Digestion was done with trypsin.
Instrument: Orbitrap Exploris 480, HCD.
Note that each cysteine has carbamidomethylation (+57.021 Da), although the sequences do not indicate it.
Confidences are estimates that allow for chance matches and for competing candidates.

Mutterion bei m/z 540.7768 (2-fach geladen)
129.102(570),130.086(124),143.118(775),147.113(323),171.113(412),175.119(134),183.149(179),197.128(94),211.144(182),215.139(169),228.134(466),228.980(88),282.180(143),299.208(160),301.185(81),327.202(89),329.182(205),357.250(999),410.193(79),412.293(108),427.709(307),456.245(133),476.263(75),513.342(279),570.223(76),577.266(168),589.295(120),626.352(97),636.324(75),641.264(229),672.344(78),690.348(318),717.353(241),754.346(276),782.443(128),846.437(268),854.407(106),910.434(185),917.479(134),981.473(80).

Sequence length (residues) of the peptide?
A total of 10 residues.

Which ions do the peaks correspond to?
y1 +K 147.113
y4 +M(+15.99)EM(+15.99) 570.223
y5 +A 641.264
y6 +L 754.346
y8 +GV 910.434
y9 +A 981.473
b2 +VA 171.113
b3 +G 228.134
b4 +V 327.202
y1-H2O 129.102
y1-NH3 130.086
y5-CH4SO 577.266
y6-CH4SO 690.348
y8-CH4SO 846.437
y9-CH4SO 917.479
a2 143.118
a4 299.208

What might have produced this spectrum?
VAGVLAM(+15.99)EM(+15.99)K
Match confidence: very high, 99%
Lower-ranked matches: nothing close